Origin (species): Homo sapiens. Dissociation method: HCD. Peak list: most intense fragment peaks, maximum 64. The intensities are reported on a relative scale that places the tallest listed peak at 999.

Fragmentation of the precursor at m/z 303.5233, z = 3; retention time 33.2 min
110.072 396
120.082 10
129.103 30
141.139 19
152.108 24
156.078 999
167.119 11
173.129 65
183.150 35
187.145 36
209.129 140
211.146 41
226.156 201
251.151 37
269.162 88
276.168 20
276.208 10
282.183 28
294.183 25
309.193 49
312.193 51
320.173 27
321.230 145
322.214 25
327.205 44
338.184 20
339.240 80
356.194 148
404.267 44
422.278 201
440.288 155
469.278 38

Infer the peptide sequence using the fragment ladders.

Precursor neutral mass is 907.548 Da (m/z 303.5233, charge state 3+).

Take water plus a proton (19.018) as the start and read the y series from the C-terminus:
y1 156.078: +137.060 = H
y2 269.162: +113.084 = L/I
y3 356.194: +87.032 = S
y4 469.278: +113.084 = L/I
How far from the last y ion to MH+? 439.28 = a gap, left open

From a start of one proton (1.007), the b ions read from the N-terminal end:
b2 226.156: +225.149 = possibly K + P (order not shown)
b3 339.240: +113.084 = L/I
b4 440.288: +101.048 = T

Sequence with mass gaps: [gap 225.149]LTLSLH. Mass does not tell L from I, so L stands for either.

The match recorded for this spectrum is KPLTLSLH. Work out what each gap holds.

Gap 225.149 -> KP (225.148)
Total: 907.549 Da calculated, 907.548 Da from the precursor.

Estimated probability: 99%
Peak annotations: immonium H 110.072, y1 156.078, internal-PL-CO 183.150, b2-NH3 209.129, internal-PL 211.146, b2 226.156, y2-H2O 251.151, y2 269.162, b6-NH3^2 312.193, b3-H2O 321.230, b3-NH3 322.214, y3-H2O 338.184, b3 339.240, y3 356.194, b4-H2O 422.278, b4 440.288, y4 469.278